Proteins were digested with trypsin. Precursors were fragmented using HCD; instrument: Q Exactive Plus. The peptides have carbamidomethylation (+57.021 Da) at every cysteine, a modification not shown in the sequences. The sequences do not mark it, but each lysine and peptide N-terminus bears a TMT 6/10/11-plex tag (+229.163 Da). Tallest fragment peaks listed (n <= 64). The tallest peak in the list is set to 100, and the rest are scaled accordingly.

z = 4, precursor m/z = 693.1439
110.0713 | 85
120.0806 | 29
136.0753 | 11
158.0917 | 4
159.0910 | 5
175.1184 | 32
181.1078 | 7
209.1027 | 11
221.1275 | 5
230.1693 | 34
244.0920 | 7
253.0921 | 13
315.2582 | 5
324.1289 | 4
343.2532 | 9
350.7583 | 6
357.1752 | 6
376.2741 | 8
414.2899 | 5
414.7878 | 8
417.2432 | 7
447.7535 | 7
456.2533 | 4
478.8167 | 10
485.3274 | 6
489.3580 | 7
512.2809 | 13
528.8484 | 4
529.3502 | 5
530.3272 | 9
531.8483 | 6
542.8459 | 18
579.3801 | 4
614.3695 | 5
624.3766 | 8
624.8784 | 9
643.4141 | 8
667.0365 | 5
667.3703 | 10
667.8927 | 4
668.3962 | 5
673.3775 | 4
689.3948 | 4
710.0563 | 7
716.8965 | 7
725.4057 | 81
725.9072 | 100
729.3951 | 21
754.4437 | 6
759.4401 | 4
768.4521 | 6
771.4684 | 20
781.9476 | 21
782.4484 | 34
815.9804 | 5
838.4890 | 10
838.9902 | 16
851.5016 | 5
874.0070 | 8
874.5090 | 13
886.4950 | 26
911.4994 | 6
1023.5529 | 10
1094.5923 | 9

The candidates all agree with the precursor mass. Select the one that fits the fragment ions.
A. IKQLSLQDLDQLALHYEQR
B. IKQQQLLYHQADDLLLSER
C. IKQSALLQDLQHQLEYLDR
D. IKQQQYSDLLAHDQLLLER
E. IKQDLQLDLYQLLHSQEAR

Answer: D (IKQQQYSDLLAHDQLLLER). Looking at matched b and y ions, we get 4 for A, 6 for B, 4 for C, 21 for D and 5 for E.

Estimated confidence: confident
Fragment matches: 110.0713 [immonium H]; 136.0753 [immonium Y]; 158.0917 [y1-NH3]; 175.1184 [y1]; 181.1078 [internal AH-CO]; 209.1027 [internal AH]; 230.1693 [cleaved tag]; 244.0920 [internal DQ]; 253.0921 [internal HD]; 315.2582 [a1]; 324.1289 [internal AHD]; 343.2532 [b1]; 350.7583 [b2^2]; 357.1752 [internal DQL]; 414.7878 [b3^2]; 417.2432 [y3]; 478.8167 [b4^2]; 512.2809 [y8^2]; 530.3272 [y4]; 542.8459 [b5^2]; 624.3766 [b6^2]; 624.8784 [b6^2 isotope]; 643.4141 [y5]; 667.0365 [b13^3]; 667.3703 [b13^3 isotope]; 667.8927 [b7^2]; 668.3962 [b7^2 isotope]; 716.8965 [b8-NH3^2]; 725.4057 [b8^2]; 725.9072 [b8^2 isotope]; 754.4437 [y6-NH3]; 771.4684 [y6]; 781.9476 [b9^2]; 782.4484 [b9^2 isotope]; 838.4890 [b10^2]; 838.9902 [b10^2 isotope]; 874.0070 [b11^2]; 874.5090 [b11^2 isotope]; 886.4950 [y7]; 1023.5529 [y8]; 1094.5923 [y9]